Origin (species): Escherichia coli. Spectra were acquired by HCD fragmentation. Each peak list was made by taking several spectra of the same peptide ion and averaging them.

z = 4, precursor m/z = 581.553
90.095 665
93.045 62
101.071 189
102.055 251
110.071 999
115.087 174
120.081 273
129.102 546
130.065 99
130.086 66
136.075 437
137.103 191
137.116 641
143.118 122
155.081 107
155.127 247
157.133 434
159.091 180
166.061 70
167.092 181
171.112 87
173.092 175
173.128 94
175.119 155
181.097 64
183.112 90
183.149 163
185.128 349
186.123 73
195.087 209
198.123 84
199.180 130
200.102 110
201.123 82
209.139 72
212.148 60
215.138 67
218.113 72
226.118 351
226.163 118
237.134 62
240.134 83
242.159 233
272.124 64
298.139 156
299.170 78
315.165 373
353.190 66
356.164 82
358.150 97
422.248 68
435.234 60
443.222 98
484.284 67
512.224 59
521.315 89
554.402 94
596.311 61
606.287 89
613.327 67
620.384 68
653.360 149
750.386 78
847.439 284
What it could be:
#1 LAEAYGHVGIQISHPHELESK(+8.01) - 0.90
Mods: a heavy SILAC label on K21
Elemental formula: C97[13C]6H159N27[15N]2O32
Calculated mass: 2322.1848 Da
Explained intensity: 42%
Protein match: Acetolactate synthase isozyme 3 large subunit (ilvI, P00893)
Location: 507-527
Taxon: Escherichia coli
Matched peaks: Imm-Q (101.071), Imm-E (102.055), Imm-H (110.071), Imm-Y (136.075), y1-H2O (137.116), y1 (155.127), a2 (157.133), b2 (185.128), y2 (242.159), internal AEA (272.124), internal GIQ (299.170), y3-H2O (353.190), internal YGH (358.150), internal ISHP (435.234), y4 (484.284), internal PHELE (606.287), y5 (613.327), y6 (750.386), y7 (847.439)